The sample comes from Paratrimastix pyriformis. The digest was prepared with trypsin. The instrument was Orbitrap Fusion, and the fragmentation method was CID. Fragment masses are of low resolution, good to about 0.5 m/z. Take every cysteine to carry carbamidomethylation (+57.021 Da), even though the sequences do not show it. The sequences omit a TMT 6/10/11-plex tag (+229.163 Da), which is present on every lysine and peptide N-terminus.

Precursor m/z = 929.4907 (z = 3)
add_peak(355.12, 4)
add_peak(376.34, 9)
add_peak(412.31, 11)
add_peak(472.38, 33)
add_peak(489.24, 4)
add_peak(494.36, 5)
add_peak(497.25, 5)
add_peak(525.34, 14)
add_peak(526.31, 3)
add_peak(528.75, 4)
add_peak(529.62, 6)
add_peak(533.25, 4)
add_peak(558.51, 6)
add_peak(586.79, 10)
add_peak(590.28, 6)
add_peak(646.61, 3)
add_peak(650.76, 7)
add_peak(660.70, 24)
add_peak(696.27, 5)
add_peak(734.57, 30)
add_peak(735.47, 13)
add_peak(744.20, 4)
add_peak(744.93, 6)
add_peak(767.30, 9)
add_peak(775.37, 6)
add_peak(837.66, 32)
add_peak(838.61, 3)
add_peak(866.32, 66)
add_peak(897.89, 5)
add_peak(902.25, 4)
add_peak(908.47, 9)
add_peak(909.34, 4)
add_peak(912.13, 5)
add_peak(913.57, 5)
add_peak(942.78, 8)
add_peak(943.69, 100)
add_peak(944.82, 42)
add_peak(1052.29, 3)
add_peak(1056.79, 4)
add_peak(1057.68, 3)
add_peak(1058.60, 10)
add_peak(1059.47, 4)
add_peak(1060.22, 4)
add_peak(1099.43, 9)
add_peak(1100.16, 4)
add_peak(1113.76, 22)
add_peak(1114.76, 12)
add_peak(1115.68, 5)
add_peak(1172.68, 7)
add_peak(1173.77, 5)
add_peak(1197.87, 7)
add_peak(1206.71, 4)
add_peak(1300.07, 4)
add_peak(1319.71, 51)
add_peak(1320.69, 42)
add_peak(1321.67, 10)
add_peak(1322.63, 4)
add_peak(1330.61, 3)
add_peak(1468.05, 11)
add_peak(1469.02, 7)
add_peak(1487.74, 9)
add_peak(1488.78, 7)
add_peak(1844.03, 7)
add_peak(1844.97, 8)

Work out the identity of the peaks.
y1 376.34, y7 943.69, y8 1056.79, y9 1113.76, y12 1468.05, y12(2+) 734.57, b3 533.25, b8 1058.60, b10 1172.68, b10(2+) 586.79, b11 1319.71, b11(2+) 660.70, b13 1487.74, b14(2+) 837.66, b15(2+) 866.32, b16 1844.03, b20(2+) 1099.43, y7(2+) or y2-NH3 472.38, y7 13C 944.82, b8 13C 1059.47, y9 13C 1114.76, b10 13C 1173.77, b11 13C 1320.69, y12 13C 1469.02, b13 13C 1488.78, b16 13C 1844.97

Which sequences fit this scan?
TSDYAYGAGGFPAWGIPANATLK, almost certain